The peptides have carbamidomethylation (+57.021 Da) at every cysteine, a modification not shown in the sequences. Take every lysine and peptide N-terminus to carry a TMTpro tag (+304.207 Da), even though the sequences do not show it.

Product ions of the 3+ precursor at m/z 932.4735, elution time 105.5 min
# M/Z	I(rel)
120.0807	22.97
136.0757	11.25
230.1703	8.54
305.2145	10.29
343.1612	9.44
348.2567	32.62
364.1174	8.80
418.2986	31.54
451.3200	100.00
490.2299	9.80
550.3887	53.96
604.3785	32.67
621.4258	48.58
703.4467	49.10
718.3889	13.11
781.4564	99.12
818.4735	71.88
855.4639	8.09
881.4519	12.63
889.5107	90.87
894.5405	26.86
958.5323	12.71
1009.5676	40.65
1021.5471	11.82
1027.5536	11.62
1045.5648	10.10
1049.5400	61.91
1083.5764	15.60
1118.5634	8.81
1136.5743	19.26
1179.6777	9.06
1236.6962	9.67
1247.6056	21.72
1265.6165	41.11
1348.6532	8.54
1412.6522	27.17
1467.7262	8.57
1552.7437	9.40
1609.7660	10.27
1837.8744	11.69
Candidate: LWVDACSEM(ox)FGGLDICAVK
Match confidence: confident
Modified residues: oxidation on M9
Calculated mass: 2794.3989 Da
Matched intensity: 86%
Cleavages seen: 17 of 18
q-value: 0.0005
Protein match: Synapsin-2 (Syn2, Q63537)
Protein positions: 356-374
Organism: Rattus norvegicus
Measured neutral mass: 2794.399 Da
Fragment assignments:
  451.3200 y(1)+
  550.3887 y(2)+
  621.4258 y(3)+
  781.4564 y(4)+
  894.5405 y(5)+
  1009.5676 y(6)+
  1179.6777 y(8)+
  1236.6962 y(9)+
  418.2986 b(1)+
  604.3785 b(2)+
  703.4467 b(3)+
  818.4735 b(4)+
  889.5107 b(5)+
  1049.5400 b(6)+
  1136.5743 b(7)+
  1265.6165 b(8)+
  1412.6522 b(9)+
  1118.5634 b(7)-H2O+
  1247.6056 b(8)-H2O+
  1348.6532 b(9)-CH4SO+
  1552.7437 b(11)-CH4SO+
  1609.7660 b(12)-CH4SO+
  1837.8744 b(14)-CH4SO+
  1021.5471 a(6)+
  343.1612 int(GGLD)
  364.1174 int(SEM(ox))
  120.0807 F immonium
  305.2145 intact tag

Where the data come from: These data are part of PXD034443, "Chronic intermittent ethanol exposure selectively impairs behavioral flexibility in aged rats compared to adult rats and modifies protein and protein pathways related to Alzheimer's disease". Origin (species): Rattus norvegicus. The sample: material: hippocampus; time: young adult (8 weeks old at start); tmt mix: ethanol gavage and water gavage rats; fraction: 7. Cleaved with trypsin. MS used: Q Exactive HF.